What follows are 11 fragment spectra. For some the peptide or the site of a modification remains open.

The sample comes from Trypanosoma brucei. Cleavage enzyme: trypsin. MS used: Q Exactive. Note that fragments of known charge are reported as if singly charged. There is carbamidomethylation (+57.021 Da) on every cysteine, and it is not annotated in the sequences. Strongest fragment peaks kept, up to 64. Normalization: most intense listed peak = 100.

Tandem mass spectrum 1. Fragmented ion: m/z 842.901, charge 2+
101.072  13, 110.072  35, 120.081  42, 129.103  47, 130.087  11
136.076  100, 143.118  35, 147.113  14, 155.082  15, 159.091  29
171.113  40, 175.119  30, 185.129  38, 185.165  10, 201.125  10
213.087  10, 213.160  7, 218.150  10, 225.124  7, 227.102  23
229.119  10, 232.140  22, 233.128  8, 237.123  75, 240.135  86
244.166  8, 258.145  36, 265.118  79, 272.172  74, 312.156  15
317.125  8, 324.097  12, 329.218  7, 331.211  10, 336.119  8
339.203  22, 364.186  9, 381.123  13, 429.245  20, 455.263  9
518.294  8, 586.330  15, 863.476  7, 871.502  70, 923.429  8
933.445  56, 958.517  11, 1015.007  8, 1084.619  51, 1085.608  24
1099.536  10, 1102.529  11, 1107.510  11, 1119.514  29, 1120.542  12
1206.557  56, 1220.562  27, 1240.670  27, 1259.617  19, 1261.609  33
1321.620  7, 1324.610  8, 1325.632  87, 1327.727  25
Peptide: TYVTTWGGWDSNAVK - 99%
Fragment annotation: {"129.103": "y1-H2O", "130.087": "y1-NH3", "136.076": "imm. Y", "147.113": "y1", "159.091": "imm. W", "237.123": "a2", "265.118": "b2", "364.186": "b3", "518.294": "y5", "933.445": "y9", "1119.514": "y10", "1220.562": "y11", "1321.620": "y12"}

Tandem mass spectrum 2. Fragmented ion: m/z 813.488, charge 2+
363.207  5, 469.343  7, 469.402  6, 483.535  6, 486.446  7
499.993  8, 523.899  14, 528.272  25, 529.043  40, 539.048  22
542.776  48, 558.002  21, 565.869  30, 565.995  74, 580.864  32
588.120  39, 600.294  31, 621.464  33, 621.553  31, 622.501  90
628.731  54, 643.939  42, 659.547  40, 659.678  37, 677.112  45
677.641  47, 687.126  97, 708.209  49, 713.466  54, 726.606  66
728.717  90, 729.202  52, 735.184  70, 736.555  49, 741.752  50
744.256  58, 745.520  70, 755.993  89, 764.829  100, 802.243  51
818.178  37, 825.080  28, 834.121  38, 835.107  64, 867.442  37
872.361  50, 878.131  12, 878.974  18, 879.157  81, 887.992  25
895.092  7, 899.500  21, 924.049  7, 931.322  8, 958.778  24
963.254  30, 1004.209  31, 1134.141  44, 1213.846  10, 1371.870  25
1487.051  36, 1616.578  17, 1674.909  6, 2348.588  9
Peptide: ENKQKITALQLLAR - 60%
Fragment annotation: {"713.466": "y6"}

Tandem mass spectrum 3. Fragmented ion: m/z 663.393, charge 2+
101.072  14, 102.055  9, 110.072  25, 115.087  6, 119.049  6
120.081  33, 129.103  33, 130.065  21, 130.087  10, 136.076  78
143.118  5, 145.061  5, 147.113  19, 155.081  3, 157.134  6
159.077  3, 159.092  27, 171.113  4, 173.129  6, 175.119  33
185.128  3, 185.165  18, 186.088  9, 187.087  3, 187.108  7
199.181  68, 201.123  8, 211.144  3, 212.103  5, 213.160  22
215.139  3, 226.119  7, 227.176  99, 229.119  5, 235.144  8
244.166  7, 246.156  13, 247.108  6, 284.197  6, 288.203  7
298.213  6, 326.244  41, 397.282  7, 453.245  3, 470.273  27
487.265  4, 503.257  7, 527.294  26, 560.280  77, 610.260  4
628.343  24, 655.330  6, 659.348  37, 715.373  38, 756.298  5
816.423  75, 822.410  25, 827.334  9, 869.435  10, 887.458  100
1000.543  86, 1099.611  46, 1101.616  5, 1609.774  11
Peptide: IIVLATSTGPPTR - 99%
Fragment annotation: {"155.081": "int(GP)", "157.134": "int(LA-CO)", "159.077": "int(TG)", "175.119": "y1", "185.128": "int(LA)", "185.165": "int(IV-CO)", "199.181": "a2", "213.160": "int(IV)", "227.176": "b2", "284.197": "int(VLA)", "326.244": "b3", "397.282": "int(IVLA)", "453.245": "y4-NH3", "470.273": "y4", "527.294": "y5", "628.343": "y6", "715.373": "y7", "816.423": "y8", "887.458": "y9", "1000.543": "y10", "1099.611": "y11"}

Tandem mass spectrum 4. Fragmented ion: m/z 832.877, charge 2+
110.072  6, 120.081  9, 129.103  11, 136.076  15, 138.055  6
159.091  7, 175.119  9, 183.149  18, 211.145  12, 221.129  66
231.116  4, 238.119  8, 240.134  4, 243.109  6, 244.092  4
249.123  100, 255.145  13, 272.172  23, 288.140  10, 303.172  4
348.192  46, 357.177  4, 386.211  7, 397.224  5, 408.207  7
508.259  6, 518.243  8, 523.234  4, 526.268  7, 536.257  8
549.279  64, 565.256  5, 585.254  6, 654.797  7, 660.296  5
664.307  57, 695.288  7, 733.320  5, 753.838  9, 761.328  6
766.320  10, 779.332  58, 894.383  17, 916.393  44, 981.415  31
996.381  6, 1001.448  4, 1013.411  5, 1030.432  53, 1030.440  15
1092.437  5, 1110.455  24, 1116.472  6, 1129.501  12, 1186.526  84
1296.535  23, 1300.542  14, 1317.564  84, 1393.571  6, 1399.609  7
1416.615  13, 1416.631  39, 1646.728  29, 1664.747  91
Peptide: GTPLWESGAAGDDSSSK - 90%
Fragment annotation: {"129.103": "y1-H2O", "159.091": "imm. W", "238.119": "b3-H2O", "303.172": "y3-H2O", "408.207": "y4", "523.234": "y5", "695.288": "y7", "753.838": "y15^2", "766.320": "y8", "894.383": "y10", "981.415": "y11", "1092.437": "y12-H2O", "1110.455": "y12", "1296.535": "y13", "1664.747": "p"}

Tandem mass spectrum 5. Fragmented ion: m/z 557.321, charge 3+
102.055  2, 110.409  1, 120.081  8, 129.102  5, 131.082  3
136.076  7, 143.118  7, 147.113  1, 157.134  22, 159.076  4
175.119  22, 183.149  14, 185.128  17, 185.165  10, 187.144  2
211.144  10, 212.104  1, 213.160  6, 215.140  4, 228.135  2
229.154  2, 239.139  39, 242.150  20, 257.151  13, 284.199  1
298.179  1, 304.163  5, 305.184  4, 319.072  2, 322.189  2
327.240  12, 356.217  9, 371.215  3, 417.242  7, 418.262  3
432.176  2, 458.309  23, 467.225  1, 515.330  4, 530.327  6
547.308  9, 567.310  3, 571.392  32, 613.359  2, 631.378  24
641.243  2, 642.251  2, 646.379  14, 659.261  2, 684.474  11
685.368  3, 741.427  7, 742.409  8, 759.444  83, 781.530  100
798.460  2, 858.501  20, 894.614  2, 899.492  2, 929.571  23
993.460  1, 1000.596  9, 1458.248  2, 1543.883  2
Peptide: ASASADSSVLPLLGLIR - 90%
Fragment annotation: {"131.082": "a2", "159.076": "b2", "175.119": "y1", "212.104": "b3-H2O", "284.199": "int(LLG)", "458.309": "y4", "571.392": "y5", "659.261": "b8-H2O", "684.474": "y6", "781.530": "y7", "894.614": "y8"}

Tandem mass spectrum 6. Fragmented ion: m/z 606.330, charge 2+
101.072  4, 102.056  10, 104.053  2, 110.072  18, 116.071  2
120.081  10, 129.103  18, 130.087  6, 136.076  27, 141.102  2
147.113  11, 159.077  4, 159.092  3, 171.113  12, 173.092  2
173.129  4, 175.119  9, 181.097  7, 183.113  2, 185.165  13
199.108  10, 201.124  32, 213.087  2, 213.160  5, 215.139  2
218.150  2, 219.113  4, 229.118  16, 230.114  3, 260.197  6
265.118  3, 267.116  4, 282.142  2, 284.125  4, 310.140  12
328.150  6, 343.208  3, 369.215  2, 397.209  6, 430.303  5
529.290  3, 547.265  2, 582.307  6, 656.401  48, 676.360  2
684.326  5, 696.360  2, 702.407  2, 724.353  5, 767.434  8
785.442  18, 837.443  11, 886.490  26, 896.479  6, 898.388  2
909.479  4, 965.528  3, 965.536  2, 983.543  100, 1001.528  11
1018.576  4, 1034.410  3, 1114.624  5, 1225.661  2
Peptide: VEPTEPEGLLK - 99%
Fragment annotation: {"102.056": "imm. E", "129.103": "y1-H2O", "130.087": "y1-NH3", "147.113": "y1", "171.113": "int(GL)", "181.097": "int(PT-H2O)", "199.108": "int(PT)", "201.124": "a2", "229.118": "b2", "260.197": "y2", "284.125": "int(PEG)", "310.140": "int(EPT-H2O)", "328.150": "int(EPT)", "397.209": "int(PEGL)", "430.303": "y4", "656.401": "y6", "767.434": "y7-H2O", "785.442": "y7", "886.490": "y8", "965.528": "y9-H2O", "983.543": "y9"}

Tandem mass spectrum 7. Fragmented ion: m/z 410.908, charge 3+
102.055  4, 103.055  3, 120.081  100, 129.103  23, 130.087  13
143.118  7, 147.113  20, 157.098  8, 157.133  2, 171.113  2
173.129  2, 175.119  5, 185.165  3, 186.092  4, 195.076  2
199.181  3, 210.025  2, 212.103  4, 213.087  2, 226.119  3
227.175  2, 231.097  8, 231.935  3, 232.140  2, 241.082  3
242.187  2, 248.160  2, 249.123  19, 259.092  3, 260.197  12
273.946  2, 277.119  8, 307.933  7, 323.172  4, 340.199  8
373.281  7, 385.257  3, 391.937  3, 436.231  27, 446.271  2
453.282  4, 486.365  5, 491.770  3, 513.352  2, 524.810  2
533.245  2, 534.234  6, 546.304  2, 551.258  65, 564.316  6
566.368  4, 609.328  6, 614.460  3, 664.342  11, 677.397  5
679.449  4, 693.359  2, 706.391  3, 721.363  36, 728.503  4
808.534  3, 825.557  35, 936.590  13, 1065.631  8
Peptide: FEEPNKIILK - 99%
Fragment annotation: {"102.055": "imm. E", "120.081": "imm. F", "129.103": "y1-H2O", "130.087": "y1-NH3", "147.113": "y1", "199.181": "int(II-CO)", "212.103": "int(PN)", "227.175": "int(II)", "231.097": "int(EE-CO)", "241.082": "int(EE-H2O)", "242.187": "y2-H2O", "249.123": "a2", "259.092": "int(EE)", "260.197": "y2", "277.119": "b2", "340.199": "int(PNK)", "373.281": "y3", "453.282": "int(PNKI)", "486.365": "y4", "566.368": "int(PNKII)", "614.460": "y5", "679.449": "int(PNKIIL)", "728.503": "y6", "808.534": "y7-NH3", "825.557": "y7", "936.590": "y8-H2O", "1065.631": "y9-H2O"}

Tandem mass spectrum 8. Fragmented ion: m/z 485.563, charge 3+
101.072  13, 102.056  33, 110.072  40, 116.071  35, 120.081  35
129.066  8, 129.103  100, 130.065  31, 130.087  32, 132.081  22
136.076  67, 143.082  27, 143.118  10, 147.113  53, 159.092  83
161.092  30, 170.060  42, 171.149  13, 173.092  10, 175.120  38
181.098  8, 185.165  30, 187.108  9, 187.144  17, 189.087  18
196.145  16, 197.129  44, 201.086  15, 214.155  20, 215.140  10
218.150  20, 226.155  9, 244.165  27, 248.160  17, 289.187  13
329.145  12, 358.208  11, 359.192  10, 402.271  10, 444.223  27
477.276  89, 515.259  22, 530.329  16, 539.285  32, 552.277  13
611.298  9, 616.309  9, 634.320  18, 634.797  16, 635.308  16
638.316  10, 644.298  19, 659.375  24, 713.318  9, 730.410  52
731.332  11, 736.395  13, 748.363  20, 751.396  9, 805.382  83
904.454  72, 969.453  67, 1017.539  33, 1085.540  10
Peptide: WSGTTCKFENPK - 90%
Fragment annotation: {"102.056": "imm. E", "120.081": "imm. F", "129.103": "y1-H2O", "130.087": "y1-NH3", "147.113": "y1", "159.092": "imm. W", "226.155": "y2-H2O", "244.165": "y2", "358.208": "y3", "616.309": "y5-H2O", "634.320": "y5", "634.797": "y11^2"}

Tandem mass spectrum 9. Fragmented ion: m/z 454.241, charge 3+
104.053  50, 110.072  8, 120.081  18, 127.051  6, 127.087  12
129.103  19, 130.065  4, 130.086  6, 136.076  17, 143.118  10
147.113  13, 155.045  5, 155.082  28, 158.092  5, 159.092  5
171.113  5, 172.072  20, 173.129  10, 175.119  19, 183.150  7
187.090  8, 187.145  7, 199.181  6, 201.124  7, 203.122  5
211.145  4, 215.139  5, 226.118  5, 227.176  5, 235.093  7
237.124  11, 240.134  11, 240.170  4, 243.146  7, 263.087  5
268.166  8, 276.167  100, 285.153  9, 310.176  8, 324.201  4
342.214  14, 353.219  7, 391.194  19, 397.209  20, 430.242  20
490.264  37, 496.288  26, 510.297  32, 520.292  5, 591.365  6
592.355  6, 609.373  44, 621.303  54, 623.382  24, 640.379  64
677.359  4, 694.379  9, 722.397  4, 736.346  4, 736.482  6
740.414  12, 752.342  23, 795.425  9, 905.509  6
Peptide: NKVPGIMMVDTR - 99%
Fragment annotation: {"104.053": "imm. M", "127.087": "int(PG-CO)", "143.118": "int(GI-CO)", "155.082": "int(PG)", "158.092": "y1-NH3", "171.113": "int(GI)", "175.119": "y1", "226.118": "b2-NH3", "235.093": "int(MM-CO)", "237.124": "y4-NH3^2", "240.134": "b5-NH3^2", "243.146": "b2", "263.087": "int(MM)", "268.166": "int(PGI)", "276.167": "y2", "324.201": "b3-H2O", "342.214": "b3", "391.194": "y3", "490.264": "y4", "496.288": "b5", "591.365": "b6-H2O", "609.373": "b6", "621.303": "y5", "722.397": "b7-H2O", "740.414": "b7", "752.342": "y6"}

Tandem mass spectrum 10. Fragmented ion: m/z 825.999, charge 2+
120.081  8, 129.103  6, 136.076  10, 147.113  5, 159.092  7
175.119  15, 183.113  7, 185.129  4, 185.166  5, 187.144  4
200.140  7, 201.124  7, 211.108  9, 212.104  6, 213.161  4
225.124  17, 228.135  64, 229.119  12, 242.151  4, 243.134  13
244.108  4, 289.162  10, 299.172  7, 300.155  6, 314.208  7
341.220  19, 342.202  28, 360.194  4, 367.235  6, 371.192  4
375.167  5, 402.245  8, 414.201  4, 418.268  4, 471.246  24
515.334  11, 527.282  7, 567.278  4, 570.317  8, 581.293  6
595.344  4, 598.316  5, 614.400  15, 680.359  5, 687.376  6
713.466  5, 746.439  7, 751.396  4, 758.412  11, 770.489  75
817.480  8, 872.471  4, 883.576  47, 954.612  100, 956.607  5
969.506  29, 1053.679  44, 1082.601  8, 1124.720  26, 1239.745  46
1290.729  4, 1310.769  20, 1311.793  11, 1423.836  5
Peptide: LNLADAVALGVVLINR - 99%
Fragment annotation: {"175.119": "y1", "185.129": "int(LA)", "185.166": "int(VL-CO)", "200.140": "a2", "211.108": "b2-NH3", "213.161": "int(VL)", "228.135": "b2", "242.151": "int(AVA)", "289.162": "y2", "299.172": "int(NLA)", "300.155": "int(LAD)", "341.220": "b3", "371.192": "int(LADA)", "402.245": "y3", "414.201": "int(NLAD)", "515.334": "y4", "527.282": "b5", "581.293": "b6-NH3", "598.316": "b6", "614.400": "y5", "680.359": "b7-NH3", "713.466": "y6", "751.396": "b8-NH3", "770.489": "y7", "817.480": "p-NH3^2", "883.576": "y8", "954.612": "y9", "1053.679": "y10", "1124.720": "y11", "1239.745": "y12", "1310.769": "y13"}

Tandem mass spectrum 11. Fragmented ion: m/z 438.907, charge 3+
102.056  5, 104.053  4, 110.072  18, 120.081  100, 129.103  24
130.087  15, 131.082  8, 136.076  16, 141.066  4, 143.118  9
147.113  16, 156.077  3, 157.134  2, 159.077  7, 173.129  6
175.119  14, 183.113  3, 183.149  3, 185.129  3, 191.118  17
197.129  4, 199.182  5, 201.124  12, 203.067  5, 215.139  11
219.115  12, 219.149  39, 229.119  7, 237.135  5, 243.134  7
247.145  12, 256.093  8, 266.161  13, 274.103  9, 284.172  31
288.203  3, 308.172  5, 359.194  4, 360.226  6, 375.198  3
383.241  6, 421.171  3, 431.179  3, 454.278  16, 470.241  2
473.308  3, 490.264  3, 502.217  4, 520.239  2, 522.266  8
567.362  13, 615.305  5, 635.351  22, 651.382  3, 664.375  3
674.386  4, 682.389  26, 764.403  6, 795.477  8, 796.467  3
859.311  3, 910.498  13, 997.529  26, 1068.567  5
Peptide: VFASDLDLAVHK - 99%
Fragment annotation: {"110.072": "imm. H", "120.081": "imm. F", "129.103": "y1-H2O", "130.087": "y1-NH3", "131.082": "int(AS-CO)", "141.066": "int(AS-H2O)", "147.113": "y1", "157.134": "int(LA-CO)", "159.077": "int(AS)", "185.129": "int(LA)", "191.118": "int(FA-CO)", "201.124": "int(DL-CO)", "203.067": "int(SD)", "219.115": "int(FA)", "219.149": "a2", "229.119": "int(DL)", "237.135": "int(VH)", "247.145": "b2", "256.093": "int(ASD-H2O)", "266.161": "y2-H2O", "274.103": "int(ASD)", "284.172": "y2", "308.172": "int(AVH)", "383.241": "y3", "421.171": "int(FASD)", "431.179": "int(SDLD)", "454.278": "y4", "490.264": "y9-H2O^2", "520.239": "b5", "567.362": "y5", "664.375": "y6-H2O", "682.389": "y6", "795.477": "y7", "910.498": "y8", "997.529": "y9", "1068.567": "y10"}